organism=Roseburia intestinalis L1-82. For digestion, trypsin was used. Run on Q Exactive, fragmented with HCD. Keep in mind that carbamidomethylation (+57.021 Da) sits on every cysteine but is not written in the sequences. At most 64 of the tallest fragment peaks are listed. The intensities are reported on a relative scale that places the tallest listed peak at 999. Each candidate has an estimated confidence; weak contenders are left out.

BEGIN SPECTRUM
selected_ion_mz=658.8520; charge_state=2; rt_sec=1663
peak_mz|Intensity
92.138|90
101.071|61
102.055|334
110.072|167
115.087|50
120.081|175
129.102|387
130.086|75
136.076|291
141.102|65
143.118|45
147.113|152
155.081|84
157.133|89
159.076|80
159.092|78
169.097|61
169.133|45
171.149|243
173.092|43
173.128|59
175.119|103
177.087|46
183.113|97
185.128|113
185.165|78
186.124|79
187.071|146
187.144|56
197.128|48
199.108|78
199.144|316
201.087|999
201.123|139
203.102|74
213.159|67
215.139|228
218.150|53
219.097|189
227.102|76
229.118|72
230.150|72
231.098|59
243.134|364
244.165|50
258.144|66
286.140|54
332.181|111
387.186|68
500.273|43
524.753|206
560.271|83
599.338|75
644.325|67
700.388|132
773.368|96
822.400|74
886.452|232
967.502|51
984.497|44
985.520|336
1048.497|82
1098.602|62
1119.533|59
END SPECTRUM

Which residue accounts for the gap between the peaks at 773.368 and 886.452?
The peaks are 113.084 apart, matching leucine or isoleucine (L/I) with residue mass 113.084.

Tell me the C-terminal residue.
Alanine (A).

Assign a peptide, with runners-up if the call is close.
GEVTKEELVIEA
Match probability: 0.99

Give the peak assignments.
201.087 [y2-H2O] | 985.520 [b9] | 102.055 [immonium E] | 886.452 [b8] | 219.097 [y2] | 187.071 [b2] | 332.181 [y3] | 773.368 [b7] | 159.076 [a2] | 387.186 [b4] | 644.325 [b6] | 258.144 [a3] | 1098.602 [b10] | 286.140 [b3] | 967.502 [b9-H2O] | 500.273 [int KEEL]

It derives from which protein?
CysO-cysteine peptidase (mec, C7G5L7), residues 126 to 137.

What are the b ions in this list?
b2, b3, b4, b6, b7, b8, b9 and b10.

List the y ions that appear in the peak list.
y2 and y3.